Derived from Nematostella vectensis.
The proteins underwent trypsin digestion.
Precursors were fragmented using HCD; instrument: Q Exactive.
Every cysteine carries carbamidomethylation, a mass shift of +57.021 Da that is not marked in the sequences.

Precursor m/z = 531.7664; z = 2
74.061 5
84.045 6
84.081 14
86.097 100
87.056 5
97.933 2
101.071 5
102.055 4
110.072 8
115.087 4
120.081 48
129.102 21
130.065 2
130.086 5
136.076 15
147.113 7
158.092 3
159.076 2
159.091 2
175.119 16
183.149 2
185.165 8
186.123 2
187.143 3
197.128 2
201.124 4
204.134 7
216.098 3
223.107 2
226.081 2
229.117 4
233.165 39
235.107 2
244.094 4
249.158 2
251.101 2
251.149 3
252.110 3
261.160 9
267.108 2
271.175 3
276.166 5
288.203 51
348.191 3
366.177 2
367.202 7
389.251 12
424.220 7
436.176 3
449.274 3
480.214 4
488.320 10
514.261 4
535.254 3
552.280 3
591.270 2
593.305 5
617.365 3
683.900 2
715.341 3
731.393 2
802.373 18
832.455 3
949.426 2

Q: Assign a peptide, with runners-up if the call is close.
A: LFSYQGYGK
Est. probability: 99%
Runners-up: none close

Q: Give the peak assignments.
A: y1 +K = 147.113, y2 +G = 204.134, y3 +Y = 367.202, y4 +G = 424.220, y5 +Q = 552.280, y6 +Y = 715.341, y7 +S = 802.373, b2 +LF = 261.160, b3 +S = 348.191, y1-H2O = 129.102, y1-NH3 = 130.086, y2-H2O = 186.123, y5-NH3 = 535.254, a2 = 233.165, internal SY-CO = 223.107, internal FS = 235.107, internal SY = 251.101, immonium Q-NH3 = 84.045, immonium K-NH3 = 84.081, immonium L/I = 86.097, immonium Q = 101.071, immonium F = 120.081, immonium Y = 136.076